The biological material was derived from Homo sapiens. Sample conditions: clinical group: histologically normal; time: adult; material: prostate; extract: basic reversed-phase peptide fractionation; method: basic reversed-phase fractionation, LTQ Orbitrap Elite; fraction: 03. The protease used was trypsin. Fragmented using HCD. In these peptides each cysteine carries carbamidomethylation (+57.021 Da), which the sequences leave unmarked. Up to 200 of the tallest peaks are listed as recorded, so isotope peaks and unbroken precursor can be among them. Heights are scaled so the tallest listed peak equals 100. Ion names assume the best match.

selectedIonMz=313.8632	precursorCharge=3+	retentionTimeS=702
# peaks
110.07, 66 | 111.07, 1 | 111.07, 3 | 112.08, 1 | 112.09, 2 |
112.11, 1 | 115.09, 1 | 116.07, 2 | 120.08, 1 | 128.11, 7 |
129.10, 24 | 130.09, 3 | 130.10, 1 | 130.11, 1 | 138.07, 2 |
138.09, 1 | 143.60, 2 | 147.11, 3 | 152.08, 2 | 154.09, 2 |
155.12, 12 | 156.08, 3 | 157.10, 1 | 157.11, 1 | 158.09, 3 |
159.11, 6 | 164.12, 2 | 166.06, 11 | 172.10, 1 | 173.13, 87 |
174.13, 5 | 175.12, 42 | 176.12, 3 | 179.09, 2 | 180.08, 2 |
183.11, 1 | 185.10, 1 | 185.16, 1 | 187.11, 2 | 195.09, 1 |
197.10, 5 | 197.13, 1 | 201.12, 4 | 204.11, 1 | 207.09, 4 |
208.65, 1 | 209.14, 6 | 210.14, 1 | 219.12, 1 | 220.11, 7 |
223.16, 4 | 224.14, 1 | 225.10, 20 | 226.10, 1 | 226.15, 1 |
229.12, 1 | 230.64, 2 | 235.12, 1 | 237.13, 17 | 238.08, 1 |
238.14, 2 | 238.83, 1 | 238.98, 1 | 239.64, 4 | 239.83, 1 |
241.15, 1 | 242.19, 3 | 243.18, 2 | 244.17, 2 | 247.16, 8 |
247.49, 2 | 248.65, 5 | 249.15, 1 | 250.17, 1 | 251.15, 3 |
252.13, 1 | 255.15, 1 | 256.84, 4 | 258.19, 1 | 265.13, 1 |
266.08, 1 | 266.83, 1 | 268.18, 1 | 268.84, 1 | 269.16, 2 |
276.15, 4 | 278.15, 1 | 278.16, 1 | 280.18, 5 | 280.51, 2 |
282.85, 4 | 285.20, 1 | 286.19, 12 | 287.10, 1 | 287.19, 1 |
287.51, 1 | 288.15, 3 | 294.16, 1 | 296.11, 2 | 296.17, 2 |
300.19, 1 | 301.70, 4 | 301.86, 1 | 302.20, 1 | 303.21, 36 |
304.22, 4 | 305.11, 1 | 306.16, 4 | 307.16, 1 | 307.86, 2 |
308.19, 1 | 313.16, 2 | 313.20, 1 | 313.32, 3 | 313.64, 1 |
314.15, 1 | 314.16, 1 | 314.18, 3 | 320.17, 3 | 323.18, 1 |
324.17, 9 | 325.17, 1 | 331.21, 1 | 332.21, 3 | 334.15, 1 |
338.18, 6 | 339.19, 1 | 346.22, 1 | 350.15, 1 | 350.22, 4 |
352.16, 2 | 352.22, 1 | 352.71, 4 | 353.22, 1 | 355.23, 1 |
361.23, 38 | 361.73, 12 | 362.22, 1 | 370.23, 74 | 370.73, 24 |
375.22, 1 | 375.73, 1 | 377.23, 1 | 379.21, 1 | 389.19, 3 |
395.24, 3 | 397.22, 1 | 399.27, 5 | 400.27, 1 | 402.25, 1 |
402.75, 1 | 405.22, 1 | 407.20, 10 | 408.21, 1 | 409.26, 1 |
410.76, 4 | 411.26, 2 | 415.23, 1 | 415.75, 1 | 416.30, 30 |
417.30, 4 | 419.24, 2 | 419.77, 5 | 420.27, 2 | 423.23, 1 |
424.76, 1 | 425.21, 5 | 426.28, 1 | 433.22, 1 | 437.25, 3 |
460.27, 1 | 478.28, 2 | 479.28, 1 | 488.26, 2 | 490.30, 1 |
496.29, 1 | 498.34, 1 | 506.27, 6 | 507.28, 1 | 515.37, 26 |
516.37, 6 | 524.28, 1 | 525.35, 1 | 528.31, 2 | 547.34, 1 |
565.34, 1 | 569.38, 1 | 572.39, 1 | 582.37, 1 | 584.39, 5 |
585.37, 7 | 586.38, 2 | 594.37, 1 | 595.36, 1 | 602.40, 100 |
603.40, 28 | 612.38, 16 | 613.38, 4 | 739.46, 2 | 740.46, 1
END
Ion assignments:
  175.12 y1 +R
  303.21 y2 +K
  416.30 y3 +I
  208.65 y3²⁺
  515.37 y4 +V
  258.19 y4²⁺
  602.40 y5 +S
  301.70 y5²⁺
  739.46 y6 +H
  370.23 y6²⁺
  247.16 y6³⁺
  419.77 y7²⁺ +V
  280.18 y7³⁺
  201.12 b2 +TV
  338.18 b3 +H
  425.21 b4 +S
  524.28 b5 +V
  157.11 y1-H2O
  158.09 y1-NH3
  285.20 y2-H2O
  286.19 y2-NH3
  143.60 y2-NH3²⁺
  399.27 y3-NH3
  498.34 y4-NH3
  584.39 y5-H2O
  585.37 y5-NH3
  361.23 y6-H2O²⁺
  410.76 y7-H2O²⁺
  183.11 b2-H2O
  320.17 b3-H2O
  407.20 b4-H2O
  204.11 b4-H2O²⁺
  506.27 b5-H2O
  173.13 a2
  397.22 a4
  496.29 a5
  307.86 precursor-H2O³⁺
  159.11 int(SV-CO)
  187.11 int(SV)
  197.10 int(HS-CO)
  207.09 int(HS-H2O)
  209.14 int(VH-CO)
  225.10 int(HS)
  237.13 int(VH)
  242.19 int(IK)
  300.19 int(SVI)
  306.16 int(VHS-H2O)
  324.17 int(VHS)
  423.23 int(VHSV)
  437.25 int(HSVI)
  110.07 Imm-H
  112.09 Imm-R-NH3
  111.07 Imm-H 13C
  174.13 a2 13C
  176.12 y1 13C
  210.14 int(VH-CO) 13C
  226.10 int(HS) 13C
  238.14 int(VH) 13C
  247.49 y6³⁺ 13C
  280.51 y7³⁺ 13C
  287.19 y2-NH3 13C
  302.20 y5²⁺ 13C
  304.22 y2 13C
  307.16 int(VHS-H2O) 13C
  308.19 precursor-H2O³⁺ 13C
  325.17 int(VHS) 13C
  339.19 b3 13C
  361.73 y6-H2O²⁺ 13C
  370.73 y6²⁺ 13C
  400.27 y3-NH3 13C
  408.21 b4-H2O 13C
  411.26 y7-H2O²⁺ 13C
  417.30 y3 13C
  420.27 y7²⁺ 13C
  507.28 b5-H2O 13C
  516.37 y4 13C
  586.38 y5-NH3 13C
  603.40 y5 13C
  740.46 y6 13C
Matches:
* TVHSVIKR (confident, 99%)
PTMs: none
Precursor error: +1.7 ppm
Share of listed intensity explained: 76%
Source protein: N-acetylgalactosaminyltransferase 7 (GALNT7, Q86SF2)
Taxon: Homo sapiens
Precursor neutral mass: 938.568 Da
Stretches of unproven order: none